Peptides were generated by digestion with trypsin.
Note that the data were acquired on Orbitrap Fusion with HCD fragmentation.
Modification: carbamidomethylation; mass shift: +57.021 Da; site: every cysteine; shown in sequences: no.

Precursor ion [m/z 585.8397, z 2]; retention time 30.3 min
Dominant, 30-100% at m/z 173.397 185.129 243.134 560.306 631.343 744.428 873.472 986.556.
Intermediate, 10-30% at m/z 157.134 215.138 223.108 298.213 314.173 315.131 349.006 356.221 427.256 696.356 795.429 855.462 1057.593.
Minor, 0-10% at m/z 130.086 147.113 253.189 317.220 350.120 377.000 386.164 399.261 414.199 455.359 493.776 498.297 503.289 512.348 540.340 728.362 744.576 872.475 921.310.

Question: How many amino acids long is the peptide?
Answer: The peptide is 12 residues long.

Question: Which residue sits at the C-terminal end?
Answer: Lysine (K).

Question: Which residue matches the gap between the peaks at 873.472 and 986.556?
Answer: The gap is 113.084, which matches leucine or isoleucine (L/I), residue mass 113.084.

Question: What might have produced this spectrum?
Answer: LAIELAGGEAVK
Confidence: 0.99

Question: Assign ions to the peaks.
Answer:
ion	m/z
y(8)	744.428
y(9)	873.472
y(7)	631.343
y(6)	560.306
y(10)	986.556
b(2)	185.129
IE internal	243.134
b(4)	427.256
a(2)	157.134
y(11)	1057.593
b(3)	298.213
y(9)-H2O	855.462
IE-CO internal	215.138
AIE internal	314.173
IEL internal	356.221
AGGE internal	315.131
a(4)	399.261
y(3)	317.220
y(1)	147.113
y(5)	503.289
b(5)	540.340
y(10)^2	493.776
a(5)	512.348
y(1)-NH3	130.086